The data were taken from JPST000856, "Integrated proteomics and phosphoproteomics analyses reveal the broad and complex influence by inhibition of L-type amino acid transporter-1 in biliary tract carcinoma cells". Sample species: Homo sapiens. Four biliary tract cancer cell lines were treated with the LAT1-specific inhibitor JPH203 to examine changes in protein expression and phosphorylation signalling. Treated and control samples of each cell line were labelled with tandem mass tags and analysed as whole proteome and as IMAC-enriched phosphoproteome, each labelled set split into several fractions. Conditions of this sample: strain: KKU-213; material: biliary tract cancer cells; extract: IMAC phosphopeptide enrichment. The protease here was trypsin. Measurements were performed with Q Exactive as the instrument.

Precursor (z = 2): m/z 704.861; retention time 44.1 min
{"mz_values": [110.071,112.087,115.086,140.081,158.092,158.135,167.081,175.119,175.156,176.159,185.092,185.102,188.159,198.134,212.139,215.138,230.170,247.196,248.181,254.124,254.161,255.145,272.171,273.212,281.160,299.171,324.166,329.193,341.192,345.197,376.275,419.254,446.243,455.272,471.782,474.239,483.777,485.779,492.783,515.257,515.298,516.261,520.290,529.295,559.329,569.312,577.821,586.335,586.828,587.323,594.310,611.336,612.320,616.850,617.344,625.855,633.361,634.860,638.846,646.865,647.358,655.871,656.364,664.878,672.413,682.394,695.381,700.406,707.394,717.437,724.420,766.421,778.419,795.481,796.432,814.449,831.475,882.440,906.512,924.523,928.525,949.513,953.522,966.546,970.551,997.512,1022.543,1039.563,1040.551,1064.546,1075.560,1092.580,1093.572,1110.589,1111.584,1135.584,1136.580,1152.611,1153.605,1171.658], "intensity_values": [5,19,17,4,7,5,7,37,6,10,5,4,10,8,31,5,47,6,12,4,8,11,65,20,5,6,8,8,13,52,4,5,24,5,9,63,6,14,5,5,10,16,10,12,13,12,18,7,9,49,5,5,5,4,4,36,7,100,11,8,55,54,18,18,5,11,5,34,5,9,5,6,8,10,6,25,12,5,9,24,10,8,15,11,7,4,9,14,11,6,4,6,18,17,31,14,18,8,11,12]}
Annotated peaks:
- 112.09: imm R-NH3
- 158.09: y1-NH3
- 175.12: y1
- 230.17: intact tag
- 254.16: y2-H2O
- 255.15: y2-NH3
- 272.17: y2
- 341.19: y3-H3PO4
- 345.20: b1
- 419.25: y7-H3PO4^2+
- 446.24: a2
- 474.24: b2
- 483.78: y8-H3PO4^2+
- 485.78: b6^2+
- 520.29: b7-H3PO4^2+
- 559.33: a3
- 569.31: b3-H2O
- 587.32: b3
- 611.34: y5-H3PO4
- 655.87: prec-H3PO4^2+
- 672.41: a4
- 682.39: b4-H2O
- 700.41: b4
- 724.42: y6-H3PO4
- 796.43: b5-H2O
- 814.45: b5
- 953.52: b6-NH3
- 966.55: y8-H3PO4
- 970.55: b6
- 1039.56: b7-H3PO4
Match: [TMT6plex]-DEILNRS[Phospho]PR (0.99)
Mods: a TMT 6/10/11-plex tag on the N-terminus and phosphorylation on S7
Chemical formula: C53[13C]4H99N17[15N]O21P
Monoisotopic mass: 1407.7074 Da
Species: Homo sapiens
Termini: one end was not made by the enzyme
Order not fixed by the main ion series: none